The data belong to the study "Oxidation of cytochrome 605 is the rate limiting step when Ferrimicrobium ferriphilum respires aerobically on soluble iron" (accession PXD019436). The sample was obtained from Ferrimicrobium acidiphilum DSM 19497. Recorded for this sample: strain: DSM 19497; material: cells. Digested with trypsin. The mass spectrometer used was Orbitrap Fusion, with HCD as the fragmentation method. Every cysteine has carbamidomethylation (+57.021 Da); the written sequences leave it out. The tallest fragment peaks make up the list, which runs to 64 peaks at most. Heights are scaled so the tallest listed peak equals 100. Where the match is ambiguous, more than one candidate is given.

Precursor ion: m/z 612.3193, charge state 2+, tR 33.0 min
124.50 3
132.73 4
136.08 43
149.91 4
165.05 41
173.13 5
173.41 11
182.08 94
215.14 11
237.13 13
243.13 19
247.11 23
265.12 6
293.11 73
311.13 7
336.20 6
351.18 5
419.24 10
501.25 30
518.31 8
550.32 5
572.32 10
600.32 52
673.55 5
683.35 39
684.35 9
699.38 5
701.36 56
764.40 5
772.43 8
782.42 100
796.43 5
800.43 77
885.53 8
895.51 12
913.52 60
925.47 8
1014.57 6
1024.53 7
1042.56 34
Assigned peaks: 182.08: y1 +Y | 311.13: y2 +E | 265.12: b2 +TY | 501.25: b4 +VH | 600.32: b5 +V | 701.36: b6 +T | 351.18: b6 2+ | 800.43: b7 +V | 913.52: b8 +L | 1042.56: b9 +E | 293.11: y2-H2O | 247.11: b2-H2O | 683.35: b6-H2O | 782.42: b7-H2O | 895.51: b8-H2O | 237.13: a2 | 572.32: a5 | 885.53: a8 | 1014.57: a9 | 215.14: int(LE-CO) | 243.13: int(LE) | 336.20: int(VHV) | 136.08: imm(Y)
Peptide: TYVHVTVLEY
Confidence: 99%
Mods: none | Chemical formula: C58H86N12O17 | Precursor mass error: +0.5 ppm | Matched intensity: 85% | Backbone bonds with an ion: 7 of 9 | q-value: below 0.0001 | Precursor neutral mass: 1222.624 Da